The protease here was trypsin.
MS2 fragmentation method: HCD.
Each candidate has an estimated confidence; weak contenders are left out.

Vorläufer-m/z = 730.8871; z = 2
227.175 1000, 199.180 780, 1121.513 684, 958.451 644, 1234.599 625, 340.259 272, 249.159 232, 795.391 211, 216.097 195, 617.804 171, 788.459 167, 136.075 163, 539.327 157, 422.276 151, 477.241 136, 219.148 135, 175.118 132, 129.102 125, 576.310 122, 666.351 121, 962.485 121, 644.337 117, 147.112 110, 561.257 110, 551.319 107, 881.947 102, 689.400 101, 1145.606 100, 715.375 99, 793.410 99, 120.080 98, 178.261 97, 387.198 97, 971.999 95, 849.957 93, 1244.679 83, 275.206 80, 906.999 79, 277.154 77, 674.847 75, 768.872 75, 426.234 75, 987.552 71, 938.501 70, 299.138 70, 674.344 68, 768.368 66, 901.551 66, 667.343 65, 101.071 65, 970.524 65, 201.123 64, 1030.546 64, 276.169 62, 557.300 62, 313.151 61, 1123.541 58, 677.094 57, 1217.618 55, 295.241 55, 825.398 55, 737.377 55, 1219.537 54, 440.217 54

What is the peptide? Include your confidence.
LLLYYEDEFKK (confident, 99%)

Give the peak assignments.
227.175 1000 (b2), 199.180 780 (a2), 1121.513 684 (y8), 958.451 644 (y7), 1234.599 625 (y9), 340.259 272 (b3), 249.159 232 (LY-CO internal), 795.391 211 (y6), 216.097 195 (unassigned), 617.804 171 (y9 2+), 788.459 167 (unassigned), 136.075 163 (immonium Y), 539.327 157 (unassigned), 422.276 151 (y3), 477.241 136 (unassigned), 219.148 135 (unassigned), 175.118 132 (unassigned), 129.102 125 (y1-H2O), 576.310 122 (unassigned), 666.351 121 (y5), 962.485 121 (unassigned), 644.337 117 (unassigned), 147.112 110 (y1), 561.257 110 (y8 2+), 551.319 107 (y4), 881.947 102 (unassigned), 689.400 101 (unassigned), 1145.606 100 (unassigned), 715.375 99 (unassigned), 793.410 99 (unassigned), 120.080 98 (immonium F), 178.261 97 (unassigned), 387.198 97 (unassigned), 971.999 95 (unassigned), 849.957 93 (unassigned), 1244.679 83 (unassigned), 275.206 80 (y2), 906.999 79 (unassigned), 277.154 77 (LY internal), 674.847 75 (y10 2+ isotope), 768.872 75 (unassigned), 426.234 75 (unassigned), 987.552 71 (unassigned), 938.501 70 (unassigned), 299.138 70 (unassigned), 674.344 68 (y10 2+), 768.368 66 (unassigned), 901.551 66 (unassigned), 667.343 65 (unassigned), 101.071 65 (unassigned), 970.524 65 (unassigned), 201.123 64 (unassigned), 1030.546 64 (unassigned), 276.169 62 (FK internal), 557.300 62 (unassigned), 313.151 61 (unassigned), 1123.541 58 (unassigned), 677.094 57 (unassigned), 1217.618 55 (unassigned), 295.241 55 (unassigned), 825.398 55 (unassigned), 737.377 55 (unassigned), 1219.537 54 (unassigned), 440.217 54 (LYY internal)

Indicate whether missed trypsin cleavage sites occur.
Missed cleavage count: 1; located after K10.

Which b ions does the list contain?
b2 and b3.